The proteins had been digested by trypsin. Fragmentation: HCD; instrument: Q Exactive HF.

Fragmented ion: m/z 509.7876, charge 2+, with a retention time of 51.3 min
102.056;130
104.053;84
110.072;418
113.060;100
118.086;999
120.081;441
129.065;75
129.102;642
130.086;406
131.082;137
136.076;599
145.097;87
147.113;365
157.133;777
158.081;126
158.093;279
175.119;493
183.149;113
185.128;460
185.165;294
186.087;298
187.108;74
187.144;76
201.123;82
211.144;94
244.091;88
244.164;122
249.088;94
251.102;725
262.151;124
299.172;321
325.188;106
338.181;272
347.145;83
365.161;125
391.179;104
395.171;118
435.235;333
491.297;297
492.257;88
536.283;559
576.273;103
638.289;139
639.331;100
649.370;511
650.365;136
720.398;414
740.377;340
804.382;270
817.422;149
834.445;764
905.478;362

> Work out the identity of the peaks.
136.076 Y immonium
157.133 a2
158.093 y1-NH3
175.119 y1
185.128 b2
186.087 internal AN
299.172 b3
325.188 y5++
338.181 y2
435.235 y3
536.283 y4
649.370 y5
720.398 y6
817.422 y7-NH3
834.445 y7
905.478 y8

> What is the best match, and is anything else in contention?
IANAITPYR
Match confidence: very high
Close rivals: none in contention

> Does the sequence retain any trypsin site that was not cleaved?
Zero missed sites.